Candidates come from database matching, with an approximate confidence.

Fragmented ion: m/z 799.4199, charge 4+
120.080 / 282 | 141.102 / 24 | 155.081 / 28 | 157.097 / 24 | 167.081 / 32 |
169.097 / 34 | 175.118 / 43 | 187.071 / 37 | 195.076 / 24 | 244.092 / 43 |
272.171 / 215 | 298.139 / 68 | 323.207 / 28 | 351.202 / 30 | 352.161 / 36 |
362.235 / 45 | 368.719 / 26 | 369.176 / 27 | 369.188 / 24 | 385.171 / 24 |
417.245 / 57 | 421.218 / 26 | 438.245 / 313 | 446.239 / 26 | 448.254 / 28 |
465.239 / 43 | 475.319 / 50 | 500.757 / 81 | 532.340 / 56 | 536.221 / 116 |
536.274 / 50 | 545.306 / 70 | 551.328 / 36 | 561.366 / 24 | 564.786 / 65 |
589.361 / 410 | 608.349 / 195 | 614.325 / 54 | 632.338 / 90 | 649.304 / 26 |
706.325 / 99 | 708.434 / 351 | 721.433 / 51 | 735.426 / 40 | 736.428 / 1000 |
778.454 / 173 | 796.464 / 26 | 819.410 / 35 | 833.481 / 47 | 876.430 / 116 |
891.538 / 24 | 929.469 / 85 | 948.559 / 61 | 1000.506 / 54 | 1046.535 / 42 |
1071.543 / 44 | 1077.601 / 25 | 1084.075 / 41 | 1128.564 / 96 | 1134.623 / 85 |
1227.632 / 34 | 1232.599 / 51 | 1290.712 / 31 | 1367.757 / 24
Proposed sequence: [+304.2071]-GLGGFPPPPGVSPAEAAGVGEGLGLGLPS[+79.9663]PR (almost certain)
Mods: a TMTpro tag on the N-terminus and phosphorylation on S29
Elemental formula: C135[13C]7H226N35[15N]2O44P
Precursor error: +0.2 ppm
Intensity explained: 82%
Cleavages seen: 16 of 30
From protein: Proline-rich protein PRCC (PRCC, Q92733)
Species: Homo sapiens
Precursor neutral mass: 3193.650 Da
Cleavage: one end was not made by the enzyme
Labelled peaks:
y1 175.118
y2 272.171
y4 536.221
y5 649.304
y6 706.325
y7 819.410
y8 876.430
y10 1046.535
y12 1232.599
b1 362.235
b2 475.319
b3 532.340
b4 589.361
b5 736.428
b6 833.481
b12 1367.757
y4-H3PO4 438.245
y5-H3PO4 551.328
y6-H3PO4 608.349
y7-H3PO4 721.433
y8-H3PO4 778.454
y9-H3PO4 891.538
y10-H3PO4 948.559
y11-H3PO4 1077.601
y12-H3PO4 1134.623
y14-H3PO4 1290.712
y24-H3PO4^2+ 1084.075
a4 561.366
a5 708.434
internal-PA-CO 141.102
internal-PG 155.081
internal-GV 157.097
internal-PA 169.097
internal-GE 187.071
internal-GEG 244.092
internal-PAE 298.139
internal-PPGV 351.202
internal-PAEA 369.176
internal-SPAE 385.171
internal-PPPPG 446.239
internal-PPPGV 448.254
internal-PPPPGV 545.306
immonium F 120.080

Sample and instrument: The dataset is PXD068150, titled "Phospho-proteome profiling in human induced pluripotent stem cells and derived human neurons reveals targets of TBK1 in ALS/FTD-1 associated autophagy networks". Material from Homo sapiens was analysed. Sample details: method: TMTpro 18-plex, Orbitrap HCD MS2. For digestion, trypsin was used. Dissociation method: HCD.